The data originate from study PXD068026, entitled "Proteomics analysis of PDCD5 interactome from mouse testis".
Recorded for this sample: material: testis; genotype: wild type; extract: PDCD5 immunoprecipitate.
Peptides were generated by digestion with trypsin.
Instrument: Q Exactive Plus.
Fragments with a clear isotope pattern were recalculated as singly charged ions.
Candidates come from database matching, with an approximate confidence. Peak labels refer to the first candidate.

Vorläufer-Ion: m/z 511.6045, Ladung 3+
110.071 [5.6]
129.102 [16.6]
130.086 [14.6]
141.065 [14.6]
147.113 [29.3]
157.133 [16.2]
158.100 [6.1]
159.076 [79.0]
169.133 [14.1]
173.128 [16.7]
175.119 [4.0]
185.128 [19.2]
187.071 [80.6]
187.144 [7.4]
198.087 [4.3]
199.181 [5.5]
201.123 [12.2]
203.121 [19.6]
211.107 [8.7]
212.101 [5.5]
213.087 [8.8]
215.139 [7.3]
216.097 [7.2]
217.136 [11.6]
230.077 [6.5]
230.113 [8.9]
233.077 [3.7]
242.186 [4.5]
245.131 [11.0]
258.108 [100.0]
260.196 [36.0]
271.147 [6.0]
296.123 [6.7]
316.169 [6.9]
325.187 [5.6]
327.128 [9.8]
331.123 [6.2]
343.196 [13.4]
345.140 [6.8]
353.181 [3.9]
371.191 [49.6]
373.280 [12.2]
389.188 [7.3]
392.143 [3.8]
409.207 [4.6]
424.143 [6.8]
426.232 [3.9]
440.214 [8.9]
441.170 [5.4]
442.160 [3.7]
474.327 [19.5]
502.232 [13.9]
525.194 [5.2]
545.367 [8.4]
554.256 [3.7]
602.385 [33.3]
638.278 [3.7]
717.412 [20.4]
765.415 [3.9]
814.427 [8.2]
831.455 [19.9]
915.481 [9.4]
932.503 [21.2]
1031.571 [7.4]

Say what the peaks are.
y1 (147.113) | y2 (260.196) | y3 (373.280) | y3++ (187.144) | y4 (474.327) | y5 (545.367) | y6 (602.385) | y7 (717.412) | y8 (831.455) | y9 (932.503) | y10 (1031.571) | b2 (187.071) | b3 (258.108) | b4 (371.191) | b5 (502.232) | y1-H2O (129.102) | y1-NH3 (130.086) | y2-H2O (242.186) | y8-NH3 (814.427) | y9-NH3 (915.481) | b4-H2O (353.181) | a2 (159.076) | a3 (230.113) | a4 (343.196) | int(AL-CO) (157.133) | int(VT-CO) (173.128) | int(AL) (185.128) | int(TN-H2O) (198.087) | int(VT) (201.123) | int(TI) (215.139) | int(TN) (216.097) | int(LM-CO) (217.136) | int(ND) (230.077) | int(LM) (245.131) | int(ALM) (316.169) | int(TND) (331.123) | int(DGAT) (345.140)

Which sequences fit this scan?
DAALMVTNDGATILK
Confidence in the match: 0.99
Also possible: none found